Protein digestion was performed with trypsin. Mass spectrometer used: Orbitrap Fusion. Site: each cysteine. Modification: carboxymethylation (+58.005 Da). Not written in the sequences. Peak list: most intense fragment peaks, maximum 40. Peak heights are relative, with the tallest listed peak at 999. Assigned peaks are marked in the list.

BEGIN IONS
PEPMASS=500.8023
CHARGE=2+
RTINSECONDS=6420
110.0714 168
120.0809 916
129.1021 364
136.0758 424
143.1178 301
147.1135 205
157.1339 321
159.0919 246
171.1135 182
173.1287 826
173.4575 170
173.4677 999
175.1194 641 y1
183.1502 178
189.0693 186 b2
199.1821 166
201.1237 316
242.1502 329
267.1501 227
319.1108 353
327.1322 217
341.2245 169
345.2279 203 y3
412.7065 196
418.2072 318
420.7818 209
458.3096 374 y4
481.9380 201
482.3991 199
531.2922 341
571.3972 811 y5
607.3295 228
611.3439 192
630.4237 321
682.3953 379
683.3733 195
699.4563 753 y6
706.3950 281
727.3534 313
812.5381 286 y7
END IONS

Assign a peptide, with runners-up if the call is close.
GMIQLIVAR (firm)

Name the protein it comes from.
Partitioning defective 3 homolog (PARD3, Q8TEW0), residues 674 to 682.

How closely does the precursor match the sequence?
Using the theoretical m/z of 500.8022, one obtains an error of +0.1 ppm.